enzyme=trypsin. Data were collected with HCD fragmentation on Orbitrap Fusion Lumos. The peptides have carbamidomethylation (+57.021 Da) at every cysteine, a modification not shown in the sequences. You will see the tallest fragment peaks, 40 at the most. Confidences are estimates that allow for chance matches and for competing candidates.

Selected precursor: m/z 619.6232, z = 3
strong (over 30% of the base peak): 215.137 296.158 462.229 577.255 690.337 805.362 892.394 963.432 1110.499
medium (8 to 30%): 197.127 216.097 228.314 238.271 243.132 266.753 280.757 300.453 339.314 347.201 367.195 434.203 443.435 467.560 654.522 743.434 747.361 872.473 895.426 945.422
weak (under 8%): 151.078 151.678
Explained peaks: y3 = 347.201, y4 = 462.229, y5 = 577.255, y6 = 690.337, y7 = 805.362, y8 = 892.394, y9 = 963.432, y10 = 1110.499, b2 = 243.132, b7 = 747.361, y9-H2O = 945.422, b3-H2O = 296.158, b4-H2O = 367.195, a2 = 215.137, int SQ = 216.097, int AFSQ = 434.203
Suggested sequence: ELAAFSQFASDLDDATR (99%)
Modifications: none
Molecular formula: C80H121N21O30
Calculated monoisotopic mass: 1855.8588 Da
Mass error: -5.9 ppm
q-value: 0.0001
Precursor neutral mass: 1855.848 Da